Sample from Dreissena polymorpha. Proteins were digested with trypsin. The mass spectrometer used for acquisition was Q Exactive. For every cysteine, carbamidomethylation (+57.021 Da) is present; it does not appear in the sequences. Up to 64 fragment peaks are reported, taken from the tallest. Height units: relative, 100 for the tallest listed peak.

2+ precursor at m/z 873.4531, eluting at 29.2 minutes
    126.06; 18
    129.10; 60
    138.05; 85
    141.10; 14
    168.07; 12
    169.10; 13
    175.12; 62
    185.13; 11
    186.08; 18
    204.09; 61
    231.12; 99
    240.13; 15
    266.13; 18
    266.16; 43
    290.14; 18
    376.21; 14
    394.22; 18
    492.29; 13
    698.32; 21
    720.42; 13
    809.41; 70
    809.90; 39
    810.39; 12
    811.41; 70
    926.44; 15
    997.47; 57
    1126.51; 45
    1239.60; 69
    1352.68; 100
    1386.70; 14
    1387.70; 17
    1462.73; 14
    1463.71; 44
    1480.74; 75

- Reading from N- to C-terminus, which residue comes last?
  R = arginine.

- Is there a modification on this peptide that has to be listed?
  No, none.

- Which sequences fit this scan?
  1. KHQLLEADIAAHEDR (0.99)

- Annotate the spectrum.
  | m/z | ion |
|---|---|
| 175.12 | y1 |
| 290.14 | y2 |
| 698.32 | y6 |
| 811.41 | y7 |
| 926.44 | y8 |
| 997.47 | y9 |
| 1126.51 | y10 |
| 1239.60 | y11 |
| 1352.68 | y12 |
| 1480.74 | y13 |
| 809.41 | y14^2 |
| 266.16 | b2 |
| 394.22 | b3 |
| 1462.73 | y13-H2O |
| 1463.71 | y13-NH3 |
| 376.21 | b3-H2O |
| 185.13 | int(IA) |
| 266.13 | int(HQ) |

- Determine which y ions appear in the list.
  y1, y2, y6, y7, y8, y9, y10, y11, y12, y13 and y14.

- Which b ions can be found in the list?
  b2 and b3.